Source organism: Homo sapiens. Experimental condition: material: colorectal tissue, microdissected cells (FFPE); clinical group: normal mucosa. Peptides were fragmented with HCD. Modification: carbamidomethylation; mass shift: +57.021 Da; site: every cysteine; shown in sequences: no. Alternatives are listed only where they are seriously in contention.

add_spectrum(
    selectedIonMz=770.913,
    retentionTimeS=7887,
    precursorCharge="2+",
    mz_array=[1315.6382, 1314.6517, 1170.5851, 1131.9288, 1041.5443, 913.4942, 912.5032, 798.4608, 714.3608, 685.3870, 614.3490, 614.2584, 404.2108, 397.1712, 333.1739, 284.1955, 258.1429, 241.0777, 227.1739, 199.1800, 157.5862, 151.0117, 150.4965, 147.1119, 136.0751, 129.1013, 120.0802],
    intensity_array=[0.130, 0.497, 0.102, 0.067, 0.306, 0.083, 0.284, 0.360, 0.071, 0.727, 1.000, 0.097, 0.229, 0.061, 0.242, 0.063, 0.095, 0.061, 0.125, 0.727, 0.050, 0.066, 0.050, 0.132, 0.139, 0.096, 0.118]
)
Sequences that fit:
  LLGSEENLAPLAGEK	secure, 99%
Modifications: none | Calculated monoisotopic mass: 1539.8144 Da | Intensity explained: 85% | Bonds covered: 12 of 14 | Protein match: Ubiquitin carboxyl-terminal hydrolase 19 (USP19, O94966) | Order not fixed by the main ion series: P10-L11, G13-E14
Assigned peaks:
129.1013: y(1)-H2O
147.1119: y(1)
199.1800: a(2)
227.1739: b(2)
258.1429: y(2)-H2O
284.1955: b(3)
333.1739: y(3)
404.2108: y(4)
614.3490: y(6)
685.3870: y(7)
714.3608: y(14)^2+
798.4608: y(8)
912.5032: y(9)
1041.5443: y(10)
1170.5851: y(11)
1314.6517: y(13)